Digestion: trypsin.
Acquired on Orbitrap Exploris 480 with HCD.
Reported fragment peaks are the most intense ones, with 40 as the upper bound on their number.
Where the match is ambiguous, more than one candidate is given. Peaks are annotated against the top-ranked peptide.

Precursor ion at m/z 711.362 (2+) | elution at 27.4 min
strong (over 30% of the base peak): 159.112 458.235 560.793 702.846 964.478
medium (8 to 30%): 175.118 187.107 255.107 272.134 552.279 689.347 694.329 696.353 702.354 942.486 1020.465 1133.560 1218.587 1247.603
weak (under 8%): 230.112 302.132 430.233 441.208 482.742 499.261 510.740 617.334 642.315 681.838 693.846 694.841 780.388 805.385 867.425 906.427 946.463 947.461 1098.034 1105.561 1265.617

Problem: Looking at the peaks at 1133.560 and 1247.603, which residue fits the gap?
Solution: Measured gap 114.043 versus residue mass 114.043: a match to asparagine (N).

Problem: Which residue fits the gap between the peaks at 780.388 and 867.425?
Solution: The two peaks differ by 87.037; this matches serine (S), residue mass 87.032.

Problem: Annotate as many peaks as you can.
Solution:
159.11	a_2
175.12	y_1
187.11	b_2
272.13	y_2-NH3
302.13	b_3
441.21	b_4-NH3
458.24	b_4
482.74	y_8++
499.26	y_4-NH3
510.74	b_9++
552.28	y_9-NH3++
560.79	y_9++
617.33	y_5
642.32	b_6
702.35	parent-H2O++
702.85	parent-NH3++
780.39	y_6
805.39	b_7
867.43	y_7
906.43	b_8
946.46	y_8-H2O
947.46	y_8-NH3
964.48	y_8
1020.47	b_9
1105.56	a_10
1133.56	b_10
1218.59	y_10-NH3
1247.60	b_11

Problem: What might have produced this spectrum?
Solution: SVDRPSYTNLNR
Estimated probability: 0.99